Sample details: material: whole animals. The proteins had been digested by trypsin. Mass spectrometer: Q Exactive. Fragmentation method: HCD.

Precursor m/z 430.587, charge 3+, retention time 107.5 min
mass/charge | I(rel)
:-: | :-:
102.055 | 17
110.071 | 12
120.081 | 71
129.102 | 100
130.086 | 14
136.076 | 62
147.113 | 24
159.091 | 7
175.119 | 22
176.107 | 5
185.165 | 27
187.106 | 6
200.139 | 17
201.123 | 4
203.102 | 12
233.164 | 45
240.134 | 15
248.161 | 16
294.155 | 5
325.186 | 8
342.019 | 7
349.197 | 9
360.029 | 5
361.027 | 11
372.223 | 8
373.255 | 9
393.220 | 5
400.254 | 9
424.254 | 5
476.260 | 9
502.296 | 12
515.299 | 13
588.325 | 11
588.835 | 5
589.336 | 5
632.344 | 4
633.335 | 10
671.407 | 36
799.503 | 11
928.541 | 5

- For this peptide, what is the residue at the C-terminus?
  Lysine, written K.

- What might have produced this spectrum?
  IFTEKPINVTK (99%)

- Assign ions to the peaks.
  y1-H2O = 129.102; immonium F = 120.081; a2 = 233.164; y6 = 671.407; y1 = 147.113; immonium E = 102.055; y2 = 248.161; y1-NH3 = 130.086; y9^2+ = 515.299; y7 = 799.503; y7^2+ = 400.254; internal PIN = 325.186; y10^2+ 13C = 589.336; y10^2+ = 588.835; y8 = 928.541; internal PINV = 424.254

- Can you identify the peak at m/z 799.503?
  The ion y7 accounts for m/z 799.503: the last 7 residues (KPINVTK), charge 1+.